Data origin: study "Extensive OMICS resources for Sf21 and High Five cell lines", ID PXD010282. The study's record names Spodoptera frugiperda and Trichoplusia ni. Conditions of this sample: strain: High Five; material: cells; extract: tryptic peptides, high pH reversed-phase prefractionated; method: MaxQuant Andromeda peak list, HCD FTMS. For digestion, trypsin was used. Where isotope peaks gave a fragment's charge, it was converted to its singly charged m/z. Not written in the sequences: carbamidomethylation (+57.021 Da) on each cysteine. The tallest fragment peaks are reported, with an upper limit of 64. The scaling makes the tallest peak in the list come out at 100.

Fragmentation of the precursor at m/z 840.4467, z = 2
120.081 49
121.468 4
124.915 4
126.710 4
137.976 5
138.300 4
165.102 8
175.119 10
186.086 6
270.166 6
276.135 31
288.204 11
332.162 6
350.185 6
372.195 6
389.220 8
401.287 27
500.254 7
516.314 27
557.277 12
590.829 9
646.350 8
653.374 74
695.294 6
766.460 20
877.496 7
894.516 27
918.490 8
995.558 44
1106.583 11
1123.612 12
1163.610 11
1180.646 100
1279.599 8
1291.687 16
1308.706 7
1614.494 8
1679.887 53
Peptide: [Gln->pyro-Glu]-QIFQGQTQIHDILR
ID confidence: 0.99
Mods: cyclisation to pyroglutamate on the N-terminus; Calculated monoisotopic mass: 1678.8791 Da; Error: -0.2 ppm; Cleavages seen: 11 of 13; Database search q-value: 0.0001; Protein match: Protein ERGIC-53 (LOC113500159, A0A7E5W8Y5); Organism: Trichoplusia ni; Stretches of unproven order: Q1-F3
Ions assigned:
120.081 → imm. F
175.119 → y1
186.086 → internal QG
276.135 → internal FQ
288.204 → y2
372.195 → b3
389.220 → internal IFQ
401.287 → y3
500.254 → b4
516.314 → y4
557.277 → b5
590.829 → y10++
646.350 → y11-NH3++
653.374 → y5
766.460 → y6
877.496 → y7-NH3
894.516 → y7
995.558 → y8
1106.583 → y9-NH3
1123.612 → y9
1163.610 → y10-NH3
1180.646 → y10
1279.599 → b11
1291.687 → y11-NH3
1308.706 → y11
1679.887 → parent